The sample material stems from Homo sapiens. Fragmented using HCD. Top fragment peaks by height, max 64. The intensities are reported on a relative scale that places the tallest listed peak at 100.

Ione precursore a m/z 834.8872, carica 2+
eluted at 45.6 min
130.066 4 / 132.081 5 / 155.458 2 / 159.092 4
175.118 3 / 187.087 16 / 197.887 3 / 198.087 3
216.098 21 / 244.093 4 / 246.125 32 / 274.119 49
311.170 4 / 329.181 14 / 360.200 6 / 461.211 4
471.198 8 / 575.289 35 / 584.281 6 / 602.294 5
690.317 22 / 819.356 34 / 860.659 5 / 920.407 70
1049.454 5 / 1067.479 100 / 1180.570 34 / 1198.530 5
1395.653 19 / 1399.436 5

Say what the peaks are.
159.092 immonium W; 175.118 y1; 198.087 int. SQ-H2O; 216.098 int. SQ; 246.125 a2; 274.119 b2; 311.170 int. SQL-H2O; 329.181 int. SQL; 360.200 y3; 471.198 b4-H2O; 575.289 y5; 584.281 b5-H2O; 602.294 b5; 690.317 y6; 819.356 y7; 920.407 y8; 1049.454 y9-H2O; 1067.479 y9; 1180.570 y10; 1395.653 y12

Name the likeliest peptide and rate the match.
SWSQLFTEDSQGQR [firm]

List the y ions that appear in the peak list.
y1, y3, y5, y6, y7, y8, y9, y10 and y12.

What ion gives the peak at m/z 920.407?
For m/z 920.407, the assignment is y8: the last 8 residues (TEDSQGQR), charge 1+.

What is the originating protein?
Aurora kinase A- and ninein-interacting protein (AUNIP, Q9H7T9), residues 283 to 296.